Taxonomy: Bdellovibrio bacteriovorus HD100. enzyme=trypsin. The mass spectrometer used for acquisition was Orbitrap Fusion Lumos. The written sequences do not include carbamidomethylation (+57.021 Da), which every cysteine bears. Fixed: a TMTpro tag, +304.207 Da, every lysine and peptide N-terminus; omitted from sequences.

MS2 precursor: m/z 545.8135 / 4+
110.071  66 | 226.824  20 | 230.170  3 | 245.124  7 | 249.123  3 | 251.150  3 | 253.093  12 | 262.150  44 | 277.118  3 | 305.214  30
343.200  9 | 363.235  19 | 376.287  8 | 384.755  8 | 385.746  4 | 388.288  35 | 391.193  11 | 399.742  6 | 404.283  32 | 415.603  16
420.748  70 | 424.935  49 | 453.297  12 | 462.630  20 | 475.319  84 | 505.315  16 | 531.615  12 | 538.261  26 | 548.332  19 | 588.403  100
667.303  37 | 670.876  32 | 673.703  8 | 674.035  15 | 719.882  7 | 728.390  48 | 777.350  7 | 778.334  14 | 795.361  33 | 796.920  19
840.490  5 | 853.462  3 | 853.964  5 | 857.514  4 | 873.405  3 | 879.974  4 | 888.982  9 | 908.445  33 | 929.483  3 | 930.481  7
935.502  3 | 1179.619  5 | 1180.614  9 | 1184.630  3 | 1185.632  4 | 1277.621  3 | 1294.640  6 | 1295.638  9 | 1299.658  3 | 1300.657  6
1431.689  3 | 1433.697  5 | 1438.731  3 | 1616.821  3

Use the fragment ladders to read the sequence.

Precursor m/z 545.8135, charge 4+, neutral mass 2179.225 Da.

y ions in order from the C-terminus, measured from water plus a proton (19.018):
y2 262.150: +243.132 = possibly R + S (order not shown)
y3 391.193: +129.043 = E
y4 538.261: +147.068 = F
y5 667.303: +129.042 = E
y6 795.361: +128.058 = Q
y7 908.445: +113.084 = L/I
Beyond the last y ion, up to the whole peptide (MH+): 1271.79 = a stretch of undetermined residues

b ions, from the N-terminus, starting at a proton (1.007):
b1 404.283: +403.276 = V with the terminal +304.21
b2 475.319: +71.036 = A
b3 588.403: +113.084 = L/I
b5 840.490: +252.087 = possibly D + H (order not shown)

b 840.490 plus y 908.445 differs from the neutral mass plus two protons by 432.30 = K(+304.21)

The steps fix VAL[252.087 Da]KLQEFE[243.132 Da], where a mass stands for residues that they leave open. L stands for leucine or isoleucine, which have the same mass.

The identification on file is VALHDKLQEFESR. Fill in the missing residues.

252.087 Da is HD, whose residues add up to 252.086.
243.132 Da is SR, whose residues add up to 243.133.
Its calculated mass is 2179.225 Da, and the precursor gives 2179.225.

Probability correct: 0.99
Ion assignments:
mz,ion
110.07,Imm-H
245.12,y(2)-NH3
249.12,int(EF-CO)
251.15,int(LH)
253.09,int(HD)
262.15,y(2)
277.12,int(EF)
305.21,cleaved tag
363.24,b(4) 2+
376.29,a(1)
391.19,y(3)
404.28,b(1)
420.75,b(5) 2+
424.94,b(6) 3+
462.63,b(7) 3+
475.32,b(2)
505.32,b(8) 3+
531.62,y(10) 3+
538.26,y(4)
548.33,b(9) 3+
588.40,b(3)
667.30,y(5)
670.88,y(8) 2+
719.88,y(9)-NH3 2+
728.39,y(9) 2+
777.35,y(6)-H2O
778.33,y(6)-NH3
795.36,y(6)
796.92,y(10) 2+
840.49,b(5)
853.46,y(11) 2+
853.96,y(11) 2+ 13C
879.97,y(12)-H2O 2+
888.98,y(12) 2+
908.45,y(7)